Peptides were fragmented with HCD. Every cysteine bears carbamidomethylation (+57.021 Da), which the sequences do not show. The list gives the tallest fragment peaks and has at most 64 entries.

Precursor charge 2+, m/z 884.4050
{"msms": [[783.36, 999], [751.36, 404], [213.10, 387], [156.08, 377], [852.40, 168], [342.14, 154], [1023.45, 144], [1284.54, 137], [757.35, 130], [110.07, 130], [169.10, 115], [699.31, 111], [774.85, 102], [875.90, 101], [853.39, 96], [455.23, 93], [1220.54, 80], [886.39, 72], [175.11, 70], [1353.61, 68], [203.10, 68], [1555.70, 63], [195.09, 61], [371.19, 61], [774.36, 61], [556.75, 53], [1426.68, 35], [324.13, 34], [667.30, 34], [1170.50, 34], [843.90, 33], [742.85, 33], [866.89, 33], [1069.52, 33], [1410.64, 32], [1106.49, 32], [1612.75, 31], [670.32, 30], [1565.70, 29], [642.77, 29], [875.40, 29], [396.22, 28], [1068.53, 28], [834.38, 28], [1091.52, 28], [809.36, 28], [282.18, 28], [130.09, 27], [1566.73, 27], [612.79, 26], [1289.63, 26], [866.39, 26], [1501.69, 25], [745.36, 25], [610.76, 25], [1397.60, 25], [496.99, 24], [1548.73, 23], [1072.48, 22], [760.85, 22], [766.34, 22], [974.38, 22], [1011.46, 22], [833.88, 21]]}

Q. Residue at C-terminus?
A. H, that is, histidine.

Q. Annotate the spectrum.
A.
| m/z | ion |
|---|---|
| 156.08 | y1 |
| 213.10 | y2 |
| 342.14 | y3 |
| 455.23 | y4 |
| 670.32 | y6 |
| 757.35 | y7 |
| 886.39 | y8 |
| 1023.45 | y9 |
| 1170.50 | y10 |
| 1284.54 | y11 |
| 642.77 | y11++ |
| 1397.60 | y12 |
| 699.31 | y12++ |
| 1565.70 | y14 |
| 783.36 | y14++ |
| 833.88 | y15++ |
| 203.10 | b2 |
| 371.19 | b4 |
| 745.36 | b7 |
| 1011.46 | b9 |
| 1426.68 | b13 |
| 1555.70 | b14 |
| 1612.75 | b15 |
| 195.09 | y2-H2O |
| 324.13 | y3-H2O |
| 1106.49 | y10-CH4SO |
| 1220.54 | y11-CH4SO |
| 751.36 | y14-CH4SO++ |
| 774.36 | y14-H2O++ |
| 774.85 | y14-NH3++ |
| 1548.73 | b15-CH4SO |
| 175.11 | a2 |
| 852.40 | precursor-CH4SO++ |
| 875.40 | precursor-H2O++ |
| 875.90 | precursor-NH3++ |
| 169.10 | PA internal |
| 282.18 | PAL internal |
| 396.22 | PALN internal |
| 110.07 | Imm-H |
| 834.38 | y15++ iso1 |

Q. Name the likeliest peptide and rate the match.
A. TTPALNM(ox)HESSQLEGH - confident